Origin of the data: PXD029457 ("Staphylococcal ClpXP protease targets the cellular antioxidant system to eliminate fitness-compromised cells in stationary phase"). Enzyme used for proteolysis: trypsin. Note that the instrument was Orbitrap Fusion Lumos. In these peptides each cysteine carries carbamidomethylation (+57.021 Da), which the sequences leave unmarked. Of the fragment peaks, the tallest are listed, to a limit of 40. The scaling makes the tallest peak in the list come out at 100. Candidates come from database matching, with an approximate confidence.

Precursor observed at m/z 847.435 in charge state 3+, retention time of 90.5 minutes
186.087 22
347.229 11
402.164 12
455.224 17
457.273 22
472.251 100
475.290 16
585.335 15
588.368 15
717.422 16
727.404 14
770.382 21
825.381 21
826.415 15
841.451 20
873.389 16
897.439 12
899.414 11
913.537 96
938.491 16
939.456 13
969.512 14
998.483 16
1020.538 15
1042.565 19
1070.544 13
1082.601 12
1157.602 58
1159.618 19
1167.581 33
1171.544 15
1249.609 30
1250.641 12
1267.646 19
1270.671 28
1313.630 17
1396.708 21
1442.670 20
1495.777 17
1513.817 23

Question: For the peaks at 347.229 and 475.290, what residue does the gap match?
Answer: The peaks are 128.061 apart, matching glutamine (Q) with residue mass 128.059.

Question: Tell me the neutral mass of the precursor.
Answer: It is 2539.283 Da, since (m/z − 1.00728) × 3 gives that value.

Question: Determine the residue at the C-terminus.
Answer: K = lysine.

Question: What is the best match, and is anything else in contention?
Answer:
  ANSEVFELHGSVIDEPVEIQSIK (prob. 0.99)

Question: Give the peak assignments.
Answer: {"y3": 347.23, "y4": 475.29, "y5": 588.37, "y6": 717.42, "y8": 913.54, "y8++": 457.27, "y9": 1042.57, "y10": 1157.60, "y11": 1270.67, "y14": 1513.82, "y18++": 1020.54, "b2": 186.09, "b4": 402.16, "b11": 1171.54, "y14-H2O": 1495.78, "y17-NH3++": 938.49, "b8-NH3": 873.39}

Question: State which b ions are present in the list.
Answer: b2, b4 and b11.

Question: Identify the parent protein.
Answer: DNA-directed RNA polymerase subunit beta (rpoB, Q932F8), residues 326 to 348.

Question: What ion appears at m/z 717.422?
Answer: Assignment for m/z 717.422: y6, i.e. the last 6 residues (EIQSIK), charge 1+.